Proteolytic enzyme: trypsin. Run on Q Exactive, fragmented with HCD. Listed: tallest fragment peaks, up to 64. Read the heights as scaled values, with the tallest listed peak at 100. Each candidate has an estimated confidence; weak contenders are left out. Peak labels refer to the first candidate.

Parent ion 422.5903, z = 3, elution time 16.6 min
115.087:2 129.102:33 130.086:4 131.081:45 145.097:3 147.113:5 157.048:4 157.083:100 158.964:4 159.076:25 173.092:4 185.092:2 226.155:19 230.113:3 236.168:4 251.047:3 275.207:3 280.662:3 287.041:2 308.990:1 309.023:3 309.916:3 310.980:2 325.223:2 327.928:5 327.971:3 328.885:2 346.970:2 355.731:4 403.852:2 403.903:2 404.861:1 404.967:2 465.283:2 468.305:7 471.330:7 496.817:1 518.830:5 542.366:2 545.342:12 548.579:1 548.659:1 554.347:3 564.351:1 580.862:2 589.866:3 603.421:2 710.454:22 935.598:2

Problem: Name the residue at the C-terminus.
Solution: The residue is lysine (K).

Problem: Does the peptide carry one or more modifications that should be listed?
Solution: No modification to report.

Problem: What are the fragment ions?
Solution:
- y(1) +K, 147.113
- y(2) +K, 275.207
- y(4) +PV, 471.330
- y(4)^2, 236.168
- y(5) +A, 542.366
- y(7) +PA, 710.454
- y(7)^2, 355.731
- y(9) +PK, 935.598
- y(9)^2, 468.305
- y(10)^2 +T, 518.830
- y(11)^2 +A, 554.347
- y(12)^2 +A, 589.866
- b(2) +SA, 159.076
- b(3) +A, 230.113
- y(1)-H2O, 129.102
- y(1)-NH3, 130.086
- y(11)-H2O^2, 545.342
- y(12)-H2O^2, 580.862
- a(2), 131.081
- int. AT-CO, 145.097
- int. AT, 173.092
- int. PK, 226.155
- int. PVK, 325.223
- int. PKPAA, 465.283
- int. PAAPVK, 564.351

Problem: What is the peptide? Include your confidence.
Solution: SAATPKPAAPVKK, probability 0.99

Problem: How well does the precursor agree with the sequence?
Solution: Calc. m/z 422.5907, error -1.0 ppm.